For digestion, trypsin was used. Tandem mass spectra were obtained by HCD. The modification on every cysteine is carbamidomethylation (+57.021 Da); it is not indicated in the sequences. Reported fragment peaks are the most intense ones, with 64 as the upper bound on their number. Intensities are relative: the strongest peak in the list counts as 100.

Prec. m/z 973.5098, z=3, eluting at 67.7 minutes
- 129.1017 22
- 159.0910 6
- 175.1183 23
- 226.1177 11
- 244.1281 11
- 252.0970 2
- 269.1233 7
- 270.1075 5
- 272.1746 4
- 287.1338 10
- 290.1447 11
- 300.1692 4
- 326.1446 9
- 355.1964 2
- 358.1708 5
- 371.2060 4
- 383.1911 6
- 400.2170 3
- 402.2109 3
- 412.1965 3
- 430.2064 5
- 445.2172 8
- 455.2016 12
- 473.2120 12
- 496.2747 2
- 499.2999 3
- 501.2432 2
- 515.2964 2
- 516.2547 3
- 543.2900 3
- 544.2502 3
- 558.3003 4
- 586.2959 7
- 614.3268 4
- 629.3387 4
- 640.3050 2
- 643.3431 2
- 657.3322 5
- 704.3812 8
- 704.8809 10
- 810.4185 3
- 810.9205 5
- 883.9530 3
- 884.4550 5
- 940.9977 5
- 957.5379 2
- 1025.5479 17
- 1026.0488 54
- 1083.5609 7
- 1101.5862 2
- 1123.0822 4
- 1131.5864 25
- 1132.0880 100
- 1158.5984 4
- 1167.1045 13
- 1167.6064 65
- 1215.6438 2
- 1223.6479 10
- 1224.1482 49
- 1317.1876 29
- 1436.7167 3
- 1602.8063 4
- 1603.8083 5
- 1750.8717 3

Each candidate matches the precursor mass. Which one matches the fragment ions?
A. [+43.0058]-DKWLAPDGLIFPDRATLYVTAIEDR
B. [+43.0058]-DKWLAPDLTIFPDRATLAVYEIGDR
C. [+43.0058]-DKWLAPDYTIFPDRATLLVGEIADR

The answer is A, [+43.0058]-DKWLAPDGLIFPDRATLYVTAIEDR.

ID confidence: near certain, 99%
Fragment annotation: 1131.5864 (y20^2+) | 175.1183 (y1) | 1025.5479 (y18^2+) | 1167.1045 (y21^2+) | 473.2120 (b3) | 455.2016 (b3-H2O) | 290.1447 (y2) | 1223.6479 (y22^2+) | 704.8809 (y12^2+ 13C) | 287.1338 (b2) | 704.3812 (y12^2+) | 445.2172 (a3) | 269.1233 (b2-H2O) | 586.2959 (b4) | 159.0910 (immonium W) | 383.1911 (internal-PDGL) | 810.9205 (y14^2+ 13C) | 1603.8083 (y14-NH3 13C) | 884.4550 (y15^2+ 13C) | 270.1075 (b2-NH3) | 657.3322 (b5) | 1158.5984 (b20^2+) | 1123.0822 (y20-NH3^2+) | 371.2060 (internal-WLA) | 558.3003 (a4) | 1602.8063 (y14-NH3) | 629.3387 (a5) | 883.9530 (y15^2+) | 499.2999 (internal-KWLA) | 402.2109 (y7^2+) | 516.2547 (internal-FPDR) | 810.4185 (y14^2+) | 496.2747 (internal-PDGLI) | 640.3050 (b5-NH3) | 643.3431 (internal-PDGLIF)